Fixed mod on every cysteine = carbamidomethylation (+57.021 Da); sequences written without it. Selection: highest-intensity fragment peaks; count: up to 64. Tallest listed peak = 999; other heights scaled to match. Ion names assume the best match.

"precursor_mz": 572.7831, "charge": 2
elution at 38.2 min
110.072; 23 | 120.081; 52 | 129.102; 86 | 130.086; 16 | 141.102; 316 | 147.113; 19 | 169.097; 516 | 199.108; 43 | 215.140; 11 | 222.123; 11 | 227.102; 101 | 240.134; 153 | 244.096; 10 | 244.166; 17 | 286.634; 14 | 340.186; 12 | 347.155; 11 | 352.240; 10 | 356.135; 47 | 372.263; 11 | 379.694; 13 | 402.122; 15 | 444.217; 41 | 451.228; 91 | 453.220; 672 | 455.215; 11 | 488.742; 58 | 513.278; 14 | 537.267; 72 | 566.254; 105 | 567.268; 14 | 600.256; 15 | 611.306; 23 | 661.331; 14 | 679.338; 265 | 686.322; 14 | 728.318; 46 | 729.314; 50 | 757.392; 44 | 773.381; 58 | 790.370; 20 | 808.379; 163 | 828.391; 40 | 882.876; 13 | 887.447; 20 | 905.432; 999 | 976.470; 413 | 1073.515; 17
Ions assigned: y3 (451.23), y4 (566.25), y5 (679.34), y6 (808.38), y7 (905.43), y7++ (453.22), y8 (976.47), y8++ (488.74), y9 (1073.52), y9++ (537.27), b2 (169.10), b3 (240.13), y5-H2O (661.33), y6-H2O (790.37), y7-H2O++ (444.22), b3-H2O (222.12), a2 (141.10), internal PE-CO (199.11), internal PE (227.10), internal PEL (340.19), internal PELD (455.22), immonium F (120.08)
Possible sequences:
#1 APAPELDRFE	firm
Mods: none | Precursor mass error: -3.8 ppm | Matched intensity: 86% | Protein match: UPF0193 protein EVG1 (C22orf23, Q9BZE7) | Position in protein: 150-159 | Protein's organism: Homo sapiens | Measured neutral mass: 1143.552 Da

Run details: The material is from Homo sapiens. The fragmentation method was HCD.